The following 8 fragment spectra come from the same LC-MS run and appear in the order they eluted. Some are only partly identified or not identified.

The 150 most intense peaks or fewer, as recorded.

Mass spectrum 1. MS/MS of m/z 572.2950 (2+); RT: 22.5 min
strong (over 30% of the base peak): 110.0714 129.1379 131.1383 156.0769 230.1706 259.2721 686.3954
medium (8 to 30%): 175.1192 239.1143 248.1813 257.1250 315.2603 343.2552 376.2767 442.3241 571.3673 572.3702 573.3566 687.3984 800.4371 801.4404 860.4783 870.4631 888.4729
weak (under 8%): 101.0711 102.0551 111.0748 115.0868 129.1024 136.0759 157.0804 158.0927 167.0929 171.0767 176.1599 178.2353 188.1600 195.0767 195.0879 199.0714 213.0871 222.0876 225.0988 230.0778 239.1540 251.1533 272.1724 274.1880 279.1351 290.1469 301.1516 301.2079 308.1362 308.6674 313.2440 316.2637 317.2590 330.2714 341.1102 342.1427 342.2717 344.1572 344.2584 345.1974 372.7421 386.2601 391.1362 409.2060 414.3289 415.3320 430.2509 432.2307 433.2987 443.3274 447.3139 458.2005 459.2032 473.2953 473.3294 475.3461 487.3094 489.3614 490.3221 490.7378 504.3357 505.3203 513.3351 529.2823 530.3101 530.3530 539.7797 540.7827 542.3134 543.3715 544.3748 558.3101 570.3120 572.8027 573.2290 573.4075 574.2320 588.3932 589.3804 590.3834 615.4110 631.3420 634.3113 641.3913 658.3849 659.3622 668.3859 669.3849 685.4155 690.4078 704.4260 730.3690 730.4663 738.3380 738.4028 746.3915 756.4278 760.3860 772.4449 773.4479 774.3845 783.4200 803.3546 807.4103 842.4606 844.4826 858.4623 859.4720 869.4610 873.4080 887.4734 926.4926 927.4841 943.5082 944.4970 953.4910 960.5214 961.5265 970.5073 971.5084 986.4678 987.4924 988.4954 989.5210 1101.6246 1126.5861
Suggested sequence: [+229.1629]-LVEN[+0.9840]NSTH
Certainty: 0.95
Mods: a TMT 6/10/11-plex tag on the N-terminus and deamidation on N4; Calculated monoisotopic mass: 1142.5771 Da; Cleavages seen: 6 of 7; Protein: Uncharacterized protein YmfJ (ymfJ, O31768); Neutral mass: 1142.575 Da
Ion assignments:
Imm-E 102.0551
Imm-H 110.0714
Imm-H isotope 111.0748
tag reporter 129.1379
tag reporter 131.1383
y1 156.0769
y1 isotope 157.0804
intact tag 230.1706
y2-H2O 239.1143
y2 257.1250
a1 315.2603
a1 isotope 316.2637
b1 343.2552
y3 344.1572
b1 isotope 344.2584
a2 414.3289
a2 isotope 415.3320
b2 442.3241
b2 isotope 443.3274
y4 458.2005
a3 543.3715
a3 isotope 544.3748
b4-H2O 668.3859
b4 686.3954
b4 isotope 687.3984
a5 772.4449
a5 isotope 773.4479
b5 800.4371
a6 859.4720
b6-H2O 869.4610
b6 887.4734
b7-H2O 970.5073

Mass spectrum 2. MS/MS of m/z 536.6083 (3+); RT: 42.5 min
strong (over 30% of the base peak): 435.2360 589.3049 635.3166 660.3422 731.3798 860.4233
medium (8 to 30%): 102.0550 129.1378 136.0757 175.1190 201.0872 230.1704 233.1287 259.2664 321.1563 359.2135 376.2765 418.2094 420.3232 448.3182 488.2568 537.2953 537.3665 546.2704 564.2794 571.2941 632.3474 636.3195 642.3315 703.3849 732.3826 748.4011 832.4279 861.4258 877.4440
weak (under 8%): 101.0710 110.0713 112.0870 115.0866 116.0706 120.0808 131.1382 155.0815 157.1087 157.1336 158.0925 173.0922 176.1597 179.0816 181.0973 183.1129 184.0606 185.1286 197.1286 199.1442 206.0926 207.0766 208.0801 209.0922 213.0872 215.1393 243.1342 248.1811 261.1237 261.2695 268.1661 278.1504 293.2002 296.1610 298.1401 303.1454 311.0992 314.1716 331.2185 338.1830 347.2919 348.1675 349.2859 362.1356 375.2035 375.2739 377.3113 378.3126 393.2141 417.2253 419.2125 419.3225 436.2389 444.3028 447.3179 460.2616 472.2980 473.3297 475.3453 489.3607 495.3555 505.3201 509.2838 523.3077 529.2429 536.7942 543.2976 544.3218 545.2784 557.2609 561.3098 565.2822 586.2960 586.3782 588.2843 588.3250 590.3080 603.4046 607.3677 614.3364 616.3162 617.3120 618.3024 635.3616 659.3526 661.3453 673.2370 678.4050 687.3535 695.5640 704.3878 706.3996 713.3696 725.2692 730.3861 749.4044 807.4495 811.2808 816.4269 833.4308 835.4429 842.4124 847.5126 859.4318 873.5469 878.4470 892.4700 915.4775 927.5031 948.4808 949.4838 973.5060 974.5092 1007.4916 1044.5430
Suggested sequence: [+229.1629]-EETAAEIAEPYR
Certainty: 0.99
Mods: a TMT 6/10/11-plex tag on the N-terminus; Calculated monoisotopic mass: 1606.8042 Da; Cleavages seen: 11 of 11; Protein: Uncharacterized protein YqfX (yqfX, P54481); Neutral mass: 1606.803 Da
Ion assignments:
Imm-E 102.0550
Imm-R-NH3 112.0870
tag reporter 129.1378
tag reporter 131.1382
Imm-Y 136.0757
int(TA-H2O) 155.0815
y1-H2O 157.1087
int(IA-CO) 157.1336
y1-NH3 158.0925
int(TA) 173.0922
y1 175.1190
int(IA) 185.1286
int(AE) 201.0872
int(EI-CO) 215.1393
intact tag 230.1704
int(PY-CO) 233.1287
int(EI) 243.1342
int(PY) 261.1237
int(AEI-H2O) 296.1610
int(AEP) 298.1401
int(AEI) 314.1716
y2-NH3 321.1563
a1 331.2185
y2 338.1830
b1 359.2135
y3-H2O 417.2253
y3-NH3 418.2094
y3-NH3 isotope 419.2125
y3 435.2360
y3 isotope 436.2389
a2 460.2616
b2 488.2568
y4-H2O 546.2704
a3 561.3098
y4 564.2794
y4 isotope 565.2822
b3-H2O 571.2941
b3 589.3049
b3 isotope 590.3080
y5-H2O 617.3120
a4 632.3474
y5 635.3166
y5 isotope 636.3195
b4-H2O 642.3315
b4 660.3422
b4 isotope 661.3453
a5 703.3849
a5 isotope 704.3878
b5-H2O 713.3696
y6-H2O 730.3861
b5 731.3798
b5 isotope 732.3826
y6 748.4011
y6 isotope 749.4044
a6 832.4279
a6 isotope 833.4308
b6-H2O 842.4124
y7-H2O 859.4318
b6 860.4233
b6 isotope 861.4258
y7 877.4440
y7 isotope 878.4470
y8 948.4808
y8 isotope 949.4838
b7 973.5060
b7 isotope 974.5092
b8 1044.5430

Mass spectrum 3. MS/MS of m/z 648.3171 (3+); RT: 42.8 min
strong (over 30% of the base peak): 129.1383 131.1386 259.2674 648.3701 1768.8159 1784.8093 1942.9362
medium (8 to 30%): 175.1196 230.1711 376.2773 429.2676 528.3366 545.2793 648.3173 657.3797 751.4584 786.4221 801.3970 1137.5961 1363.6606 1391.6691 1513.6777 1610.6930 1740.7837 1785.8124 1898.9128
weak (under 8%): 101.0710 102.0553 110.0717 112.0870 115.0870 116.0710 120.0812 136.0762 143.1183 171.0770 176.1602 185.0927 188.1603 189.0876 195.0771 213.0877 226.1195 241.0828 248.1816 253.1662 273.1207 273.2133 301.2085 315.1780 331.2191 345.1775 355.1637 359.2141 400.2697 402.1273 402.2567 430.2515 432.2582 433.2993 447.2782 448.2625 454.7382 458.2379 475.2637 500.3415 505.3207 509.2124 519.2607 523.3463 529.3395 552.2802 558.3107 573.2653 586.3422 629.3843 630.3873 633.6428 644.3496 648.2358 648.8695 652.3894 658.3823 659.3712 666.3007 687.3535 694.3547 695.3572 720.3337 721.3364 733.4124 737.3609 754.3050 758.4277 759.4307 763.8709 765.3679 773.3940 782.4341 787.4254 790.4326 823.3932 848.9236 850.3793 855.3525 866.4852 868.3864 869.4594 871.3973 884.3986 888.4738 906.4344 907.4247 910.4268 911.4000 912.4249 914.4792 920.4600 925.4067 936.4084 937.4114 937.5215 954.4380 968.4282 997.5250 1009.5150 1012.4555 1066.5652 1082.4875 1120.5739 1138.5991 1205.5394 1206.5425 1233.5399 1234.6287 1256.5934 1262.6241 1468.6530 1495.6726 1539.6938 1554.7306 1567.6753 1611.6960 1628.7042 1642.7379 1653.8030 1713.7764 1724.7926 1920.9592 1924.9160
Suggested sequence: no confident match
Neutral mass: 1941.929 Da

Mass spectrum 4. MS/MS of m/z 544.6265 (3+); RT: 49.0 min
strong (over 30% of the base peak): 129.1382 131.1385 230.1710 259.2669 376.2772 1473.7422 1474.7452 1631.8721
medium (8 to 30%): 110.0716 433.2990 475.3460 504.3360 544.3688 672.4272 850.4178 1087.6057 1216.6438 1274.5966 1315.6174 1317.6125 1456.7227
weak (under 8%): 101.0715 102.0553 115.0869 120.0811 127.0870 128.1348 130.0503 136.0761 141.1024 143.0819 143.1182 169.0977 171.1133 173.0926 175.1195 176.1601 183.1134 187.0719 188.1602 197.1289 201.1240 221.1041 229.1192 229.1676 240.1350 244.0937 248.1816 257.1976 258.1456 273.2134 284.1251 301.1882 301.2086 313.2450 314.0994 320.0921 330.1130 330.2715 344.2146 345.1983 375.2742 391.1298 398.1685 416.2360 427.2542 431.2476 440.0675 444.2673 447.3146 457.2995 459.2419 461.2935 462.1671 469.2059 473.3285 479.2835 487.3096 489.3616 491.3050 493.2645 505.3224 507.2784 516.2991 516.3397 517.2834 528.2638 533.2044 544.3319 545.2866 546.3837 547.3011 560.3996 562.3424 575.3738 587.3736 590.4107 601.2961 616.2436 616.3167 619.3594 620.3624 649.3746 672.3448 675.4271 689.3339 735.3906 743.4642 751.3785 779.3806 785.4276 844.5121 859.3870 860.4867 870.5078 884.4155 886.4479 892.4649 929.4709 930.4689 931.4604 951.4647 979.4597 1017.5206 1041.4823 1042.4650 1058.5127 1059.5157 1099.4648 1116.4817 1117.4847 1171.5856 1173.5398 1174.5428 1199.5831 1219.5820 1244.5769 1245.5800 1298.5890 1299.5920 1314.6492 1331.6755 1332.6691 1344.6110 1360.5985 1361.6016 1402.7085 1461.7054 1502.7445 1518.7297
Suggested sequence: unidentified
Neutral mass: 1630.858 Da

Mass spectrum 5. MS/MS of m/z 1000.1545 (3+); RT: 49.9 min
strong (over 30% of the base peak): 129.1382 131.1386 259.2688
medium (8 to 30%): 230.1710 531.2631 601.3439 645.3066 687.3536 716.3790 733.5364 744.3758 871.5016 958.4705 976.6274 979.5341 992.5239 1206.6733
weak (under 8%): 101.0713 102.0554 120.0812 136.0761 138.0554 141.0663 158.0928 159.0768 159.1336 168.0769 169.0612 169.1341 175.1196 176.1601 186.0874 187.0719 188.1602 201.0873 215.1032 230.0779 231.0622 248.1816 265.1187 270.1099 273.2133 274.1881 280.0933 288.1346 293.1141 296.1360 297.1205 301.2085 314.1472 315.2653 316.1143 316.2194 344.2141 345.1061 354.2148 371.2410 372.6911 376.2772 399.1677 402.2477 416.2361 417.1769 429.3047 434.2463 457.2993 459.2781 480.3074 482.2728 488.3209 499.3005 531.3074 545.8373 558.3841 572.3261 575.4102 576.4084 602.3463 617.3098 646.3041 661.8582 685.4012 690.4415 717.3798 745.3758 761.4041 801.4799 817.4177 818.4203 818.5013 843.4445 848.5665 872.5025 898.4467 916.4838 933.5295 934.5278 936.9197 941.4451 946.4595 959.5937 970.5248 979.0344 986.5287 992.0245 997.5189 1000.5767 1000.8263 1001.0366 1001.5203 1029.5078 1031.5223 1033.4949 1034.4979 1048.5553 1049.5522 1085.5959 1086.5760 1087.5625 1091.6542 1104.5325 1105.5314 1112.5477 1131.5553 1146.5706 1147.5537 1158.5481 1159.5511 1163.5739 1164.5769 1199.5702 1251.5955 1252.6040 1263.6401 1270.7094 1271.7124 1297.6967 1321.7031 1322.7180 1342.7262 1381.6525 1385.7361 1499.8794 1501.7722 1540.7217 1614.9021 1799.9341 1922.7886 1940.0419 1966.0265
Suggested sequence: [+229.1629]-ADDNVVDAEYEEVNDDQN[+0.9840]K[+229.1629]K[+229.1629]
Certainty: 0.90
Mods: a TMT 6/10/11-plex tag on the N-terminus, deamidation on N18, a TMT 6/10/11-plex tag on K19 and a TMT 6/10/11-plex tag on K20; Calculated monoisotopic mass: 2997.4660 Da; Cleavages seen: 15 of 19; Protein: Chaperone protein DnaK (dnaK, P17820); Neutral mass: 2997.442 Da
Ion assignments:
Imm-Q 101.0713
Imm-E 102.0554
tag reporter 129.1382
tag reporter 131.1386
Imm-Y 136.0761
intact tag 230.1710
a1 273.2133
b1 301.2085
int(DAE) 316.1143
int(DDN) 345.1061
y1 376.2772
b2 416.2361
b3 531.2631
a4 617.3098
b4 645.3066
b4 isotope 646.3041
a5 716.3790
a5 isotope 717.3798
y2 733.5364
b5 744.3758
b5 isotope 745.3758
b6 843.4445
y3 848.5665
b7-NH3 941.4451
b7 958.4705
y4-NH3 959.5937
y4 976.6274
a8 1001.5203
b8 1029.5078
y5 1091.6542
b9 1158.5481
b9 isotope 1159.5511
y6 1206.6733

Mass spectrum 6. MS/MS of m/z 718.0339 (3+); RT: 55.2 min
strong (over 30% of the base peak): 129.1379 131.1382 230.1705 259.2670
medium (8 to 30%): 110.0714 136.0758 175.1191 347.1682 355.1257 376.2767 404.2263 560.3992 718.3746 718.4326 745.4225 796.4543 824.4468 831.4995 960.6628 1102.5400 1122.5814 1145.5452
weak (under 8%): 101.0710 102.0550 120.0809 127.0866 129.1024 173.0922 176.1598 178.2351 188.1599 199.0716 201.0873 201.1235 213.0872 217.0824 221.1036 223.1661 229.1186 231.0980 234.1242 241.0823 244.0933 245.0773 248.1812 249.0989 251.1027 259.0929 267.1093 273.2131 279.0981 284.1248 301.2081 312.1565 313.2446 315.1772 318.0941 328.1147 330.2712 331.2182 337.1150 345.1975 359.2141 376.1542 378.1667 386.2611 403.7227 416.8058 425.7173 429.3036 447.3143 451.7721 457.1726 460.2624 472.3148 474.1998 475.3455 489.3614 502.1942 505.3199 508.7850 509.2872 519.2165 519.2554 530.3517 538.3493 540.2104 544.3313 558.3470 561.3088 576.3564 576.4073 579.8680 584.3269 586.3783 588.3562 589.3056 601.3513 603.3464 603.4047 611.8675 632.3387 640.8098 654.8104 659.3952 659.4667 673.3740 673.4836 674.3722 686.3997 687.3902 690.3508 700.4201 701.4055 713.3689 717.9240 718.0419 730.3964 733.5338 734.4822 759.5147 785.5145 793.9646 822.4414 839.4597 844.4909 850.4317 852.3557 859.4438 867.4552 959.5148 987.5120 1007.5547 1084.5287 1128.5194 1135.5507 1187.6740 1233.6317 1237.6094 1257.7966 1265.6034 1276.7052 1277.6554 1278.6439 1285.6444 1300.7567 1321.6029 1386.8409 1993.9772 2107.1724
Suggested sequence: [+229.1629]-EK[+229.1629]N[+0.9840]ADLGLAFDGDGDR
Certainty: 0.35
Also possible: [+229.1629]-EK[+229.1629]N[+0.9840]ADIGLAFDGDGDR (0.35)
Neutral mass: 2151.080 Da
Ion assignments for the leading candidate:
Imm-E 102.0550
Imm-F 120.0809
tag reporter 129.1379
tag reporter 131.1382
y1 175.1191
intact tag 230.1705
a1 331.2182
y3 347.1682
b1 359.2141
b4++ 451.7721
y5-NH3 502.1942
b5++ 509.2872
y5 519.2165
b9++ 686.3997
precursor+++ 718.0419
b3 831.4995
y8 852.3557
y11 1135.5507
b7 1187.6740
b8 1300.7567
y13 1321.6029

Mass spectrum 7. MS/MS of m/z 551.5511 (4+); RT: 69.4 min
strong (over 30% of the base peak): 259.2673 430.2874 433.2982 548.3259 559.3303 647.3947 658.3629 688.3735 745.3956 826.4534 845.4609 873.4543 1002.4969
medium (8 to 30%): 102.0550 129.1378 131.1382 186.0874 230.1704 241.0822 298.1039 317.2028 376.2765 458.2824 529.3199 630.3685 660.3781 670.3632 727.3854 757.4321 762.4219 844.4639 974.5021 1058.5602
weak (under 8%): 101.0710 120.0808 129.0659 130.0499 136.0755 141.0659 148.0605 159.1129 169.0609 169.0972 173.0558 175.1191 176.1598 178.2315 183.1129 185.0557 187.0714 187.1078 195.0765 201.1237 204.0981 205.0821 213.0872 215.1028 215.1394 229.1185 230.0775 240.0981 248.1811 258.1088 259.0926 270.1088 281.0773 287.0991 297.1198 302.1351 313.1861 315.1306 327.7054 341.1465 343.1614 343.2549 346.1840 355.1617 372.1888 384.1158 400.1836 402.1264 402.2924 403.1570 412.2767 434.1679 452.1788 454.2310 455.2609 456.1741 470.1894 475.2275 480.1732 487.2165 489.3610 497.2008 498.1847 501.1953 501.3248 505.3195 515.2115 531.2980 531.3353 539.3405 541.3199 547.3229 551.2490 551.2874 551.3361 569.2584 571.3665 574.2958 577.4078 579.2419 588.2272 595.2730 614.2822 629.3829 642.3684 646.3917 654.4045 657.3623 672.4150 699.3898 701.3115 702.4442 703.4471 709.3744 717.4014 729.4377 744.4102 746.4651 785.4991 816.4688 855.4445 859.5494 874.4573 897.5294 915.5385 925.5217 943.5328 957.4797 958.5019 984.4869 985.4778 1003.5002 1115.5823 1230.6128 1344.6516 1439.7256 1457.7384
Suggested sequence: [+229.1629]-LDAEVSVDGNN[+0.9840]LVVN[+0.9840]GK[+229.1629]
Certainty: 0.55
Also possible: [+229.1629]-LDAEVSVDGN[+0.9840]NLVVN[+0.9840]GK[+229.1629] (0.40)
Protein: Glyceraldehyde-3-phosphate dehydrogenase 1 (gapA, P09124); Neutral mass: 2202.175 Da
Ion assignments for the leading candidate:
Imm-E 102.0550
tag reporter 129.1378
tag reporter 131.1382
int(VS-CO) 159.1129
int(VS-H2O) 169.0972
int(DG) 173.0558
int(DA) 187.0714
int(VS) 187.1078
int(EV-CO) 201.1237
int(VD) 215.1028
int(EV) 229.1185
int(NN[+0.9840]) 230.0775
intact tag 230.1704
int(DGN) 287.0991
int(SVD) 302.1351
int(NN[+0.9840]L) 343.1614
b1 343.2549
y1 376.2765
int(GNN[+0.9840]L) 400.1836
int(DGNN[+0.9840]) 402.1264
a2 430.2874
y2 433.2982
b2 458.2824
a3 501.3248
b3 529.3199
y3-NH3 531.2980
y3 548.3259
y4-H2O 629.3829
y4-NH3 630.3685
y4 647.3947
b4 658.3629
y5-NH3 729.4377
y5 746.4651
b5 757.4321
a6 816.4688
b6-H2O 826.4534
b6 844.4639
y6 859.5494
y15++ 873.4543
a7 915.5385
b7-H2O 925.5217
b7 943.5328
b8 1058.5602
b9 1115.5823
b11 1344.6516
b12-H2O 1439.7256
b12 1457.7384

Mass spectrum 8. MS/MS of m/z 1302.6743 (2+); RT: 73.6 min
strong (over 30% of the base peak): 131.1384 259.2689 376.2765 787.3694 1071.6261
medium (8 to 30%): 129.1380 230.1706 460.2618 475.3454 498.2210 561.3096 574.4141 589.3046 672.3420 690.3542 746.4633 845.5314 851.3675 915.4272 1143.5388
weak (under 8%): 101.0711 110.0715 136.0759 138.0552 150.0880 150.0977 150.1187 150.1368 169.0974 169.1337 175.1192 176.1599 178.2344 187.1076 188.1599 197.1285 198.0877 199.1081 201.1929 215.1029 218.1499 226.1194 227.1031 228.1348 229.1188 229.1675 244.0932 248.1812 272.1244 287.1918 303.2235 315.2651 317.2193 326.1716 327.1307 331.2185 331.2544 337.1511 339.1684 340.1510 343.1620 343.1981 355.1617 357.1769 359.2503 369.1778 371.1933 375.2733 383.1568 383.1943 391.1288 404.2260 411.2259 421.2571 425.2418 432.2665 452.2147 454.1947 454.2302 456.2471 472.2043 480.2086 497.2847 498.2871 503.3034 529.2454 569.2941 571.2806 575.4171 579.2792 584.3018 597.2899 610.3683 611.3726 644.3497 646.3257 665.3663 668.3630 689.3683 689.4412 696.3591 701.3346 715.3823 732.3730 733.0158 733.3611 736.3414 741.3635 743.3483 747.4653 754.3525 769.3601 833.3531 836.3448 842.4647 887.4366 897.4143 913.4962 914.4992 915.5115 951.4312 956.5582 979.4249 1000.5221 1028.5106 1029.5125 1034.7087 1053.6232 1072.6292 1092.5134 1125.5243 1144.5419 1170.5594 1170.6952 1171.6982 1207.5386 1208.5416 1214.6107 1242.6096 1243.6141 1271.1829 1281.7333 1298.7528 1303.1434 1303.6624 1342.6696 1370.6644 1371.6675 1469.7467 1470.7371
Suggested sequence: [+229.1629]-TEEM[+15.9949]N[+0.9840]QIDVQVPEVGDVVK[+229.1629]
Certainty: 0.99
Mods: a TMT 6/10/11-plex tag on the N-terminus, oxidation on M4, deamidation on N5 and a TMT 6/10/11-plex tag on K19; Calculated monoisotopic mass: 2603.3406 Da; Cleavages seen: 17 of 18; Protein: Small ribosomal subunit protein bS1 homolog (ypfD, P38494); Neutral mass: 2603.334 Da
Ion assignments:
Imm-Q 101.0711
tag reporter 129.1380
tag reporter 131.1384
int(VP-CO) 169.1337
int(DV-CO) 187.1076
int(VP) 197.1285
int(PE-CO) 199.1081
int(DV) 215.1029
int(PE) 227.1031
int(VQ) 228.1348
int(ID) 229.1188
intact tag 230.1706
int(N[+0.9840]Q) 244.0932
int(VGD) 272.1244
a1 303.2235
int(VPE) 326.1716
b1 331.2185
int(DVQ) 343.1620
int(N[+0.9840]QI) 357.1769
y1-NH3 359.2503
int(VGDV) 371.1933
y1 376.2765
int(PEVG) 383.1943
int(M[+15.9949]N[+0.9840]Q) 391.1288
int(VPEV) 425.2418
a2 432.2665
int(QVPE) 454.2302
int(QIDV) 456.2471
b2 460.2618
int(N[+0.9840]QID) 472.2043
y2 475.3454
int(PEVGD) 498.2210
a3 561.3096
y3 574.4141
y3 isotope 575.4171
b3 589.3046
int(PEVGDV) 597.2899
b4-CH4SO 672.3420
y4 689.4412
b4 736.3414
y5 746.4633
y5 isotope 747.4653
b5-CH4SO 787.3694
b5-H2O 833.3531
y6 845.5314
b5 851.3675
b6-CH4SO 915.4272
a6 951.4312
y7-H2O 956.5582
b6 979.4249
b7-CH4SO 1028.5106
b7-CH4SO isotope 1029.5125
y8-H2O 1053.6232
y8 1071.6261
y8 isotope 1072.6292
b7 1092.5134
b8-CH4SO 1143.5388
b8-CH4SO isotope 1144.5419
y9 1170.6952
y9 isotope 1171.6982
b8 1207.5386
b8 isotope 1208.5416
b9-CH4SO 1242.6096
b9-CH4SO isotope 1243.6141
y10-NH3 1281.7333
y10 1298.7528
b10-CH4SO 1370.6644
b10-CH4SO isotope 1371.6675

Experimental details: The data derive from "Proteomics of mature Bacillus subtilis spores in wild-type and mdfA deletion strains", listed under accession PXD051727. The sample material stems from Bacillus subtilis PY79. Sample details: strain: PY79; material: mature spores; extract: high pH reversed-phase peptide fraction; fraction: 1. The digest was prepared with trypsin. Instrument for these spectra: Orbitrap Fusion.